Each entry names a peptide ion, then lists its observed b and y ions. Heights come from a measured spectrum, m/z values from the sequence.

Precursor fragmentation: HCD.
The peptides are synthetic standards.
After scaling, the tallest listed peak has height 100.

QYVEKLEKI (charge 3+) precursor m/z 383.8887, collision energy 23
132.102:100 y1
251.665:9 y4++
260.197:17 y2
315.713:23 y5++
380.234:35 y6++
389.239:19 y3
429.768:71 y7++
502.324:21 y4
509.782:38 b8++
630.419:9 y5
759.461:10 y6

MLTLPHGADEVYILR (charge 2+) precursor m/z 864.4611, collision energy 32
175.119:15 y1
245.132:20 b2
288.203:4 y2
346.180:41 b3
586.807:32 y10++
635.333:44 y11++
663.419:5 y5
691.875:5 y12++
742.399:7 y13++
792.461:12 y6
1035.547:43 y9
1172.606:14 y10
1269.659:100 y11
1483.790:5 y13

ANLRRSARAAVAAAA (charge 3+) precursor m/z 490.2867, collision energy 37
161.092:50 y2
186.087:15 b2
455.272:5 b4
534.313:9 b10++
583.847:28 b11++
619.365:100 b12++
654.884:85 b13++
690.403:11 b14++
699.408:9 y14++

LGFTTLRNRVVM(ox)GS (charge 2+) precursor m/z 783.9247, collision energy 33
106.050:13 y1
163.071:24 y2
171.113:27 b2
310.107:56 y3
318.181:33 b3
409.175:24 y4
419.229:23 b4
508.244:11 y5
524.290:13 y9++
530.307:100 b9++
579.841:23 b10++
629.375:38 b11++
702.893:14 b12++
727.383:12 y13++
731.403:57 b13++
778.388:25 y7
789.462:26 b7

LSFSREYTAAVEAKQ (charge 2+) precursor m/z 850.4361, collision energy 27
147.076:25 y1
201.123:3 b2
275.171:65 y2
346.208:54 y3
475.251:32 y4
492.743:1 b8++
528.261:11 b9++
555.277:1 y10++
563.780:32 b10++
574.320:12 y5
591.325:4 b5
613.314:18 b11++
633.328:1 y11++
645.357:10 y6
676.844:1 y12++
677.836:24 b12++
713.354:11 b13++
716.394:4 y7
720.367:5 b6
750.378:4 y13++
777.402:12 b14++
793.894:4 y14++
817.441:5 y8
883.431:11 b7
980.505:2 y9
984.479:11 b8
1055.516:22 b9
1109.547:2 y10
1126.553:45 b10
1225.621:62 b11
1354.664:89 b12
1425.701:100 b13
1553.796:15 b14

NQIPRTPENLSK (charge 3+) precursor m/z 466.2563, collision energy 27
147.113:2 y1
234.145:3 y2
243.109:15 b2
344.187:1 y6++
347.229:1 y3
356.193:4 b3
461.272:2 y4
472.762:2 y8++
521.288:100 y9++
577.830:44 y10++
582.312:1 b10++
590.314:1 y5
641.859:6 y11++
687.367:1 y6
788.415:1 y7
1041.569:1 y9

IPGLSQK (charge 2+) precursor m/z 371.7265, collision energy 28
147.113:2 y1
211.144:5 b2
266.658:1 y5++
315.184:100 y6++
532.309:10 y5
629.362:22 y6

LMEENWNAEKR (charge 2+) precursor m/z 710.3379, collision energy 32
175.119:37 y1
245.132:56 b2
303.214:45 y2
374.174:24 b3
402.212:2 y6++
432.257:16 y3
459.233:11 y7++
503.217:6 b4
503.294:24 y4
523.754:16 y8++
588.276:47 y9++
617.337:57 y5
653.796:58 y10++
803.416:53 y6
917.459:63 y7
1046.501:60 y8
1117.462:1 b9
1175.544:100 y9
1306.584:14 y10

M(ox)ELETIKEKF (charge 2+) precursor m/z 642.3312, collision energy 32
166.086:100 y1
277.085:55 b2
294.181:21 y2
390.169:38 b3
551.319:28 y4
559.792:11 b9++
765.451:30 y6
894.493:38 y7
990.481:14 b8
1007.577:28 y8

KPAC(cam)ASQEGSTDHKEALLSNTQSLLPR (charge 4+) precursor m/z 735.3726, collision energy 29
175.119:15 y1
226.155:3 b2
229.115:3 b4++
272.172:38 y2
385.256:30 y3
407.743:6 y7++
498.340:26 y4
585.372:100 y5
641.979:3 b18+++
670.990:4 b19+++
685.294:5 b13++
713.430:41 y6
742.687:20 b21+++
743.350:11 b7
785.373:8 b22+++
814.478:14 y7
905.923:14 b17++
911.495:12 y16++
928.521:14 y8
937.463:6 y26+++
962.465:14 b18++
1005.981:12 b19++
1015.553:14 y9
1113.526:7 b21++

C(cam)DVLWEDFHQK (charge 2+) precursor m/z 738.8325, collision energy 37
147.113:3 y1
275.171:7 y2
276.065:100 b2
375.133:63 b3
412.230:18 y3
488.217:3 b4
559.299:13 y4
674.326:8 y5
803.368:8 y6
989.448:15 y7
1102.532:7 y8
1201.600:1 y9